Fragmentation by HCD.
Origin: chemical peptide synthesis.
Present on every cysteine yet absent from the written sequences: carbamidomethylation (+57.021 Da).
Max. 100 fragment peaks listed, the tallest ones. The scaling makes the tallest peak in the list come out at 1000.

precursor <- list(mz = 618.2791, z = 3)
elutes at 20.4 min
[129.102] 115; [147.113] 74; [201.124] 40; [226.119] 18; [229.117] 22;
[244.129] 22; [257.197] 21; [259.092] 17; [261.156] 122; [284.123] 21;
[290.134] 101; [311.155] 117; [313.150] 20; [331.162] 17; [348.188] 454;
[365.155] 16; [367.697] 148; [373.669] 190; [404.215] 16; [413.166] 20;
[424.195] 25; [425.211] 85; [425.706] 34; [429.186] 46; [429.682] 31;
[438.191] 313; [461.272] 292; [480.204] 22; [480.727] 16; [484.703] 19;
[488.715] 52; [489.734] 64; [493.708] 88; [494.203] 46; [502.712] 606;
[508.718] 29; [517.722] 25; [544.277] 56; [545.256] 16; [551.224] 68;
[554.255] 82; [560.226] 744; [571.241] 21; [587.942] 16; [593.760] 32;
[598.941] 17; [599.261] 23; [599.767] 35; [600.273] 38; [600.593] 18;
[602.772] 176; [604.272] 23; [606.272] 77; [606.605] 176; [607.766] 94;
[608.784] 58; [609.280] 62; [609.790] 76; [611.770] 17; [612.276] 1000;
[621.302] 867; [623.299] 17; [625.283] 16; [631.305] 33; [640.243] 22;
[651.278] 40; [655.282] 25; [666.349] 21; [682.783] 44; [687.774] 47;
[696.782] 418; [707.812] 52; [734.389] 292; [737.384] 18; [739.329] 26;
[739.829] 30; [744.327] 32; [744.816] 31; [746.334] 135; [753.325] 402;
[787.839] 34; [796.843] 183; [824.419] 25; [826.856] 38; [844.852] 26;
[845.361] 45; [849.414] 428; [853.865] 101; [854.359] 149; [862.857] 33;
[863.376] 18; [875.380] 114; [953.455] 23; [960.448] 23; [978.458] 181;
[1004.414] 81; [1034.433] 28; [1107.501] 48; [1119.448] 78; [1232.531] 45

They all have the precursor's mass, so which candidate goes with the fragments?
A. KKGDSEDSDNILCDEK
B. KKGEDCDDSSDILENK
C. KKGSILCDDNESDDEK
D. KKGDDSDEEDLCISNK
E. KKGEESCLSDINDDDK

Option D. Totals of matched b and y ions: 7 for A, 7 for B, 5 for C, 33 for D and 5 for E.

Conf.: high
Labelled peaks: 129.102 b2++; 147.113 y1; 201.124 internal-IS; 229.117 internal-DL; 244.129 y2-NH3; 257.197 b2; 259.092 internal-EE; 261.156 y2; 311.155 y5++; 331.162 y3-NH3; 348.188 y3; 365.155 b7-NH3++; 367.697 y6++; 373.669 b7++; 425.211 y7++; 429.186 b8-H2O++; 429.682 b8-NH3++; 438.191 b8++; 461.272 y4; 480.727 y8-H2O++; 489.734 y8++; 493.708 b9-H2O++; 494.203 b9-NH3++; 502.712 b9++; 544.277 b5; 551.224 b10-H2O++; 554.255 y9++; 560.226 b10++; 604.272 y5-NH3; 607.766 b11-H2O++; 611.770 y10++; 612.276 p-H2O+++; 621.302 y5; 631.305 b6; 655.282 y11++; 687.774 b12-H2O++; 696.782 b12++; 734.389 y6; 744.327 b13-H2O++; 744.816 b13-NH3++; 746.334 b7; 753.325 b13++; 787.839 b14-H2O++; 796.843 b14++; 844.852 b15-H2O++; 849.414 y7; 853.865 b15++; 854.359 y15-NH3++; 875.380 b8; 960.448 y8-H2O; 978.458 y8; 1004.414 b9; 1107.501 y9; 1119.448 b10; 1232.531 b11